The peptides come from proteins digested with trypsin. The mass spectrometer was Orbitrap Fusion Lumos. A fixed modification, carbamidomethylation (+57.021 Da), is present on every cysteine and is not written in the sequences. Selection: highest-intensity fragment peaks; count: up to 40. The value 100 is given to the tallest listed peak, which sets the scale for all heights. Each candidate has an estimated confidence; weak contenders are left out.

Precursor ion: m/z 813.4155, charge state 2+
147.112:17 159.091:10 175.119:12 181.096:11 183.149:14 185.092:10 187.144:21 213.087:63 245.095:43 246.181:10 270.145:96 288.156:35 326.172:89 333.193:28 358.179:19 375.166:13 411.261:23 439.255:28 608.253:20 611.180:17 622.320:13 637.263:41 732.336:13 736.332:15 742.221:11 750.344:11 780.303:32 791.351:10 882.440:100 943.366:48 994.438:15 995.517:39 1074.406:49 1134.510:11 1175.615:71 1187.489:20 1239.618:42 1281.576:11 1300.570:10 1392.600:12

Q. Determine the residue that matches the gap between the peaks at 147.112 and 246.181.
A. The observed gap, 99.069, agrees with the residue mass of valine (V), 99.068.

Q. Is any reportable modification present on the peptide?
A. Yes, this peptide has oxidation on M6.

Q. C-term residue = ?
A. K (lysine).

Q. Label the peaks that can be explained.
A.
147.11 y1
246.18 y2
270.15 b3-H2O
288.16 b3
358.18 internal-PM(ox)L
375.17 internal-PYN
622.32 y5
637.26 internal-PYNFD
732.34 internal-PM(ox)LPYN
736.33 internal-PYNFDV
882.44 y7
995.52 y8
1175.62 y10-CH4SO
1239.62 y10

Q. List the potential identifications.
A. {"SSLVPM(ox)LPYNFDVK": 0.99}
Likely co-fragmented peptide: IPDLIMYGDCDWK (2+), giving b3 326.17, y2 333.19, b4 439.26, y4 608.25, y6 780.30, y7 943.37, y8 1074.41, y9 1187.49, y10 1300.57